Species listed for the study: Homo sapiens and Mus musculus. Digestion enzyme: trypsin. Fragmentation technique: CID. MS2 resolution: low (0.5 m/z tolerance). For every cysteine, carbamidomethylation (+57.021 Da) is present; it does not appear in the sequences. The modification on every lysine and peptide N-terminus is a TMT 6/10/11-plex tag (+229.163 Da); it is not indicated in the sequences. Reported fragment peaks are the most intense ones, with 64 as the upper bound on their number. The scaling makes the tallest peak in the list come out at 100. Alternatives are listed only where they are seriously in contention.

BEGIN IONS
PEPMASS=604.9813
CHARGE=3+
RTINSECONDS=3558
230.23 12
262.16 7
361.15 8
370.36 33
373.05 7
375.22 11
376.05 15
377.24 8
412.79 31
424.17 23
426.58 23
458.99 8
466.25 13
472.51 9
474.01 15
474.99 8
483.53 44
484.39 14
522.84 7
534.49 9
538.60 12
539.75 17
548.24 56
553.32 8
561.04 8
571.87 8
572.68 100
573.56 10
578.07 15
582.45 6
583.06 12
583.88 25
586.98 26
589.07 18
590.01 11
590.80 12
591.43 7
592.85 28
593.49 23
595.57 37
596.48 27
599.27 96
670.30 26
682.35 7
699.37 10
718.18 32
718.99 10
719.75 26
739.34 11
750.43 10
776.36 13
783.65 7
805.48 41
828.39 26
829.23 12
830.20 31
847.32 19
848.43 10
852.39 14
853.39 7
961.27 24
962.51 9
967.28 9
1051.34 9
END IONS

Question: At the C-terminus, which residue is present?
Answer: Arginine (R).

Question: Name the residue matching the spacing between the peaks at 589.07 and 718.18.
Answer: The observed gap, 129.11, agrees with the residue mass of glutamate (E), 129.04.

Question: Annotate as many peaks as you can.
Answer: 262.16 is y2, 375.22 is y3, 474.01 is y4, 589.07 is y5, 718.18 is y6, 847.32 is y7, 424.17 is y7^2, 961.27 is y8, 466.25 is b2, 553.32 is b3, 682.35 is b4, 739.34 is b5, 370.36 is b5^2, 852.39 is b6, 426.58 is b6^2, 483.53 is b7^2, 548.24 is b8^2, 670.30 is b10^2, 719.75 is b11^2, 776.36 is b12^2, 718.99 is y6 13C, 848.43 is y7 13C, 853.39 is b6 13C

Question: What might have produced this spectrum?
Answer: VHSEGLNEEDVISR 0.99

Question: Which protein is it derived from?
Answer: Afadin- and alpha-actinin-binding protein (Ssx2ip, Q8VC66, Mus musculus), residues 364 to 377.